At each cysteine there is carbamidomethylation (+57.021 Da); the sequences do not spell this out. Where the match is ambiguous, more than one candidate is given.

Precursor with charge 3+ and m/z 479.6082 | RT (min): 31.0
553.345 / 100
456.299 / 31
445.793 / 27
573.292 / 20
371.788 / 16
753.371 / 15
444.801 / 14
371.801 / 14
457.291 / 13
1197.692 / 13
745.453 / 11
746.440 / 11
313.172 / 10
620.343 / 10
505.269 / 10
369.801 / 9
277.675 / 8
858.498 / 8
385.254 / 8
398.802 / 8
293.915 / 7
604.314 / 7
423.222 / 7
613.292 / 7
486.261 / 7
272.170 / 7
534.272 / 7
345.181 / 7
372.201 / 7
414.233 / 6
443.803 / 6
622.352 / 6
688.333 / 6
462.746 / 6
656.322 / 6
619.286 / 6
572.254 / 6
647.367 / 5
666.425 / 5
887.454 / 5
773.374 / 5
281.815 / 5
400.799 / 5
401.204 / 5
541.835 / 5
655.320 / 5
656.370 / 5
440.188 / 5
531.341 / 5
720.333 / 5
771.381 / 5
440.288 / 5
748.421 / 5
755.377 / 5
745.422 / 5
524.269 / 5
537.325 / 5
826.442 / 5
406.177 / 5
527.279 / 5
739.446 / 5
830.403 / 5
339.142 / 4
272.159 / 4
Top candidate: LDKTDPTLPAPLR
Estimated confidence: 0.90
Molecular formula: C64H109N17O20 | Precursor error: -0.5 ppm | Bond coverage: 5 of 12 | Stretches of unproven order: L1-D5, P6-T7, P11-R13
Peaks accounted for: 385.25 = y3, 456.30 = y4, 553.35 = y5, 573.29 = b5, 666.43 = y6, 753.37 = b7-18, 771.38 = b7

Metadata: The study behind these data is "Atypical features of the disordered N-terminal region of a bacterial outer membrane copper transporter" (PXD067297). The sample is from Caulobacter vibrioides NA1000. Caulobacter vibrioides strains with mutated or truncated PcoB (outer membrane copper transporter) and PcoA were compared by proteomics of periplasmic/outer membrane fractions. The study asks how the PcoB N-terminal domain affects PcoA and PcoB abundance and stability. Sample conditions: strain: NA1000; medium: PYE. The digest was prepared with trypsin. What were the spectra measured on? timsTOF Pro.